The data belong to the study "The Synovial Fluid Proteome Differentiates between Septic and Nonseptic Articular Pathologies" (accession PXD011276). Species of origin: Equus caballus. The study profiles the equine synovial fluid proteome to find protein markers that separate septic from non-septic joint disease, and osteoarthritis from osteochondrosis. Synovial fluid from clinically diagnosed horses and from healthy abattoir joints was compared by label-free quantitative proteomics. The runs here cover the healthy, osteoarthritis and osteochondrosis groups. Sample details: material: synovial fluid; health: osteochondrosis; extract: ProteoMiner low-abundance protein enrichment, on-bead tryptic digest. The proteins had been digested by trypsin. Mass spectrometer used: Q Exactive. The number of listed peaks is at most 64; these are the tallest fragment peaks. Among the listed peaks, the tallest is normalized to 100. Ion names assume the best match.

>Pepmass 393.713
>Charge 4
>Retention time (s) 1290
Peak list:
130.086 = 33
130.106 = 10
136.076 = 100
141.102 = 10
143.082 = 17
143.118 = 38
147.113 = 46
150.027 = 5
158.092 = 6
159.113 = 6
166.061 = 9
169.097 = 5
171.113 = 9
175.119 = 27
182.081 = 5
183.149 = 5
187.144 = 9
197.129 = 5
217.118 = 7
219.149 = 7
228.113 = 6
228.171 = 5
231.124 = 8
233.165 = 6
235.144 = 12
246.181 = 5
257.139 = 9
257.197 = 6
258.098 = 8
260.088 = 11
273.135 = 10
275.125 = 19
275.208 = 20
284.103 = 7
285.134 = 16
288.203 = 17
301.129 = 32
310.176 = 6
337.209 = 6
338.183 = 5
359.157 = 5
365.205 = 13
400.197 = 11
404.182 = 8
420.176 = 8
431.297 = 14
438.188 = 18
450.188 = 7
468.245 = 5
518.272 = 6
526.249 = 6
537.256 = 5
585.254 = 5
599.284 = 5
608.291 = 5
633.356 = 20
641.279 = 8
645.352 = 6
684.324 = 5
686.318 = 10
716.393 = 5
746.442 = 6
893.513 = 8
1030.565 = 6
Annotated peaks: {"y1-NH3": 130.09, "imm. Y": 136.08, "b2": 143.08, "y1": 147.11, "y2-H2O": 257.20, "SDG internal": 260.09, "y2": 275.21, "SDGV internal": 359.16, "b11+++": 400.20, "y4": 431.30, "YHH internal": 438.19, "VYHH internal": 537.26, "YHHF internal": 585.25, "y6": 633.36, "y7": 746.44, "y8": 893.51, "y9": 1030.57}
Match: AAVYHHFISDGVKK
ID confidence: 0.99
Modifications: none
Calculated mass: 1570.8256 Da
Intensity explained: 43%
Bonds covered: 9 of 13
From protein: Complement C3 (C3, F7BTW7)
Residues: 913-926
Neutral mass: 1570.823 Da